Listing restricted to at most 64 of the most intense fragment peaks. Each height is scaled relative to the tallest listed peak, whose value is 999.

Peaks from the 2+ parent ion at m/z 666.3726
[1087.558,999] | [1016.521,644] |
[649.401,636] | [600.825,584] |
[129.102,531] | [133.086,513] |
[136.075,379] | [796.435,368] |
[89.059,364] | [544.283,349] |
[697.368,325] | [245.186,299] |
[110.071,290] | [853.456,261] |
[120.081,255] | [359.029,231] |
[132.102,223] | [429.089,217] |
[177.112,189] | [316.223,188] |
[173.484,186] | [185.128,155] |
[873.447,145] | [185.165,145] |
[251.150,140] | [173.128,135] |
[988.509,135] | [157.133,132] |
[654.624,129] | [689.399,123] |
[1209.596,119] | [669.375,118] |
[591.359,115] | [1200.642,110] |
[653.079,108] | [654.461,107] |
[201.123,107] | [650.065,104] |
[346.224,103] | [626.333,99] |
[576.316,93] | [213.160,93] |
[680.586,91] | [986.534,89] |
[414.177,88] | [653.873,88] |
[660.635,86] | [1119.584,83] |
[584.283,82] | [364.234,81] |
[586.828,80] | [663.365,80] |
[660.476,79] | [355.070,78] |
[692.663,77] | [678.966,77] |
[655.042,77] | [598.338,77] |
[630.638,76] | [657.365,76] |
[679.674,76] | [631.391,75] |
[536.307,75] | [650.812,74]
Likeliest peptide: VLFEHAVGYALL, 99%
Modifications: none
Molecular formula: C65H98N14O16
Mass error: +1.6 ppm
Bond coverage: 8 of 11
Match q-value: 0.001
Protein match: Nucleolar protein 56 (NOP56, O00567)
Location: 6-17
Taxon: Homo sapiens
Measured neutral mass: 1330.731 Da
What each peak is:
imm(H) 110.071
imm(F) 120.081
y1 132.102
imm(Y) 136.075
internal AL-CO 157.133
internal AL 185.128
a2 185.165
b2 213.160
y2 245.186
y3 316.223
internal FEH 414.177
y5 536.307
b10^2+ 544.283
a5 598.338
b11^2+ 600.825
b5 626.333
prec-H2O^2+ 657.365
a6 669.375
b6 697.368
b7 796.435
b8 853.456
b9 1016.521
b10 1087.558
y10 1119.584
b11 1200.642

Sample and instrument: Sample origin: Homo sapiens. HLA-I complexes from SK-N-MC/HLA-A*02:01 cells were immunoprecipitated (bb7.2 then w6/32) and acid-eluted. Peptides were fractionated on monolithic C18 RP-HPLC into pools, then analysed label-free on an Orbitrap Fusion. No digest: the peptides were measured without adding a protease. The instrument was Orbitrap Fusion, and the fragmentation method was HCD.